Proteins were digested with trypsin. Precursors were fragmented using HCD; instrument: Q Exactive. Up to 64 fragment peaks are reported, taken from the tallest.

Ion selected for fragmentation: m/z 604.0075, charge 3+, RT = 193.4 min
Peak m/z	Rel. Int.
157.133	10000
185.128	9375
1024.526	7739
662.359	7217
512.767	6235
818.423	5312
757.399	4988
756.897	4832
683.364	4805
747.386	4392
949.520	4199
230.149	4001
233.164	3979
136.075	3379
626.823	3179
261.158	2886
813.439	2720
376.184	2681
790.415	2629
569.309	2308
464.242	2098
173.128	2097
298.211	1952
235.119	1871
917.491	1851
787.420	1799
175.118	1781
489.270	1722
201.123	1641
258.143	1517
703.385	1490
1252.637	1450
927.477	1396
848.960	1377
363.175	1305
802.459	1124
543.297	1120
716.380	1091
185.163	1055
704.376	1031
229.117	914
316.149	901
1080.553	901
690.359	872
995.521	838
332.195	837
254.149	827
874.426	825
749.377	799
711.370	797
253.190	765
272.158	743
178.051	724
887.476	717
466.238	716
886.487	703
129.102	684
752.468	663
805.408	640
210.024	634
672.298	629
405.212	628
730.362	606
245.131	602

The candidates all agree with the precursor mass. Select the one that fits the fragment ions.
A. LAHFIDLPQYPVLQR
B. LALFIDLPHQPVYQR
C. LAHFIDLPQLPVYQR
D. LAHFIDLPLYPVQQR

B, i.e. LALFIDLPHQPVYQR. Matched b and y ions by option: 4 for A, 17 for B, 6 for C and 5 for D.

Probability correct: 0.99
Explained peaks:
* 136.075 = imm Y
* 157.133 = a2
* 175.118 = y1
* 185.128 = b2
* 201.123 = internal ID-CO
* 229.117 = internal ID
* 233.164 = internal LF-CO
* 235.119 = internal PH
* 261.158 = internal LF
* 298.211 = b3
* 332.195 = internal ALF
* 363.175 = internal PHQ
* 376.184 = internal FID
* 464.242 = y7++
* 466.238 = y3
* 489.270 = internal LFID
* 512.767 = y8++
* 569.309 = y9++
* 626.823 = y10++
* 662.359 = y5
* 683.364 = y11++
* 756.897 = y12++
* 757.399 = y12++ isotope
* 790.415 = y6
* 813.439 = y13++
* 848.960 = y14++
* 927.477 = y7
* 1024.526 = y8
* 1252.637 = y10